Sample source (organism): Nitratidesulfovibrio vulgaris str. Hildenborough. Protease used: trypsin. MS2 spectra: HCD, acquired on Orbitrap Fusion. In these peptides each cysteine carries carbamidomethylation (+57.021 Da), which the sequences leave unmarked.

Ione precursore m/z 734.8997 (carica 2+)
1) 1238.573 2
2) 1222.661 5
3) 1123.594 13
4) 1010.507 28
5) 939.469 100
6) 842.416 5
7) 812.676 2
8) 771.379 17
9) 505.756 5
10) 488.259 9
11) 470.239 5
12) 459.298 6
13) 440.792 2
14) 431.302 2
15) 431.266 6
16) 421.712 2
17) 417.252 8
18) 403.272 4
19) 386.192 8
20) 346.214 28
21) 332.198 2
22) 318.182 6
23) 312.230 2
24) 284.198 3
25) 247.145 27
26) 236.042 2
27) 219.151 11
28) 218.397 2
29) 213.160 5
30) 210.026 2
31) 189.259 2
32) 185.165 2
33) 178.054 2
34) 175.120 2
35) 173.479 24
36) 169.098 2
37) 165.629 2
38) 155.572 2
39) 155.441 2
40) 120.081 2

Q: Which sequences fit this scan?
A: FVVIAPAPADQQGR
Confidence: near certain
Other possibilities: none

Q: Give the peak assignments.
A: y1 (175.120); y4 (488.259); y7 (771.379); y7^2 (386.192); y8 (842.416); y8^2 (421.712); y9 (939.469); y9^2 (470.239); y10 (1010.507); y10^2 (505.756); y11 (1123.594); y12 (1222.661); b2 (247.145); b3 (346.214); b4 (459.298); a2 (219.151); a4 (431.302); internal AP (169.098); internal VI-CO (185.165); internal VI (213.160); internal VIA (284.198); internal VVI (312.230); F immonium (120.081)

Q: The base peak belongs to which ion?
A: The peak at m/z 939.469 is y9: the last 9 residues (PAPADQQGR), charge 1+.

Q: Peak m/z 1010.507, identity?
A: mz=1010.507; ion=y10; description=the last 10 residues (APAPADQQGR), charge 1+

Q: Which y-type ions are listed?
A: y1, y4, y7, y8, y9, y10, y11 and y12.